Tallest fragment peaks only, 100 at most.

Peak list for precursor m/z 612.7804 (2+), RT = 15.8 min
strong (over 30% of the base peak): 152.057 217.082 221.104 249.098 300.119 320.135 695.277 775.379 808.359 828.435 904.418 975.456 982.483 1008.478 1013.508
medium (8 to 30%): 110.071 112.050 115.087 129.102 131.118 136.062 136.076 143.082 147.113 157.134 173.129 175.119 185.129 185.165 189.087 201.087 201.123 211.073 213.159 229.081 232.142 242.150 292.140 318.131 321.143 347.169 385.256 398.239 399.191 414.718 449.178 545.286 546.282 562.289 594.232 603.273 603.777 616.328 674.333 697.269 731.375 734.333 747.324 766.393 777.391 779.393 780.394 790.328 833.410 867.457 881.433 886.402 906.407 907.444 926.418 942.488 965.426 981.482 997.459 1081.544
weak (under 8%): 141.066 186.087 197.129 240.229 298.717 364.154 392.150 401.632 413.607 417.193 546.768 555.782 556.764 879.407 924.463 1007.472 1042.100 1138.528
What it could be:
1) SETVLTC(+57.02)SN(+0.98)GR 0.98
Formula: C47H81N15O21S
Precursor error: +0.8 ppm
Share of listed intensity explained: 25%
Protein match: Integrin alpha-3 (Itga3, Q62470)
Observed mass: 1223.546 Da
Order not shown by the fragments: S1-E2, C7-S8
Fragment annotation:
175.119: y1
232.142: y2
347.169: y3
594.232: y5
695.277: y6
808.359: y7
907.444: y8
1008.478: y9
217.082: b2
318.131: b3
417.193: b4
300.119: b3-H2O
399.191: b4-H2O
189.087: a2
603.777: prec-H2O++

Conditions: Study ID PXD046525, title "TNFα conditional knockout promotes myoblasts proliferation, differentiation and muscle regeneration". The origin of the sample is Mus musculus. Experimental condition: material: primary myoblasts; genotype: floxed control (Tnf flox); time: 2 days differentiation; extract: cytoplasmic protein fraction. Digested with trypsin. Note that the data were acquired on Orbitrap Exploris 480 with HCD fragmentation.